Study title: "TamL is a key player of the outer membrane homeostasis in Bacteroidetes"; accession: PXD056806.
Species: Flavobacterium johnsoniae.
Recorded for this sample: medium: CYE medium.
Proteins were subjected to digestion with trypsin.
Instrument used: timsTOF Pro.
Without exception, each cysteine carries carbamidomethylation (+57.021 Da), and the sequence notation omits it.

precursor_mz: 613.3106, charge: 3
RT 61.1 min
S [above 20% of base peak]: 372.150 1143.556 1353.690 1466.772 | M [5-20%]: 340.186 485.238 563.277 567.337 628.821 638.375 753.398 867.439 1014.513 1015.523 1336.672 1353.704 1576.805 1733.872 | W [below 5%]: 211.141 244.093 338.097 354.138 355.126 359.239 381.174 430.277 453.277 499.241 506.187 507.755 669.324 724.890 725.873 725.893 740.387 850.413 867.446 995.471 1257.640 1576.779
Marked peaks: [(1353.690, "y12"), (1143.556, "y10"), (372.150, "b3"), (1466.772, "y13"), (1336.672, "y12-NH3"), (638.375, "y6"), (485.238, "b4"), (1015.523, "y9 13C"), (1014.513, "y9"), (567.337, "y5"), (753.398, "y7"), (1576.805, "y14-H2O"), (563.277, "y10-H2O 2+"), (340.186, "int. PIE"), (628.821, "y11 2+"), (359.239, "y3"), (355.126, "b3-NH3"), (430.277, "y4"), (867.446, "y8"), (354.138, "b3-H2O"), (244.093, "b2"), (507.755, "y9 2+"), (506.187, "int. EFND"), (724.890, "y13-H2O 2+"), (499.241, "y9-NH3 2+"), (850.413, "y8-NH3")]
Putative peptide: NEQLPIEFNDAHAALR, 99%
Formula: C80H124N24O26; Calculated mass: 1836.9119 Da; Precursor mass error: -1.0 ppm; Explained intensity: 83%; Backbone bonds with an ion: 12 of 15; Residues whose order the peaks leave open: N1-E2, A14-R16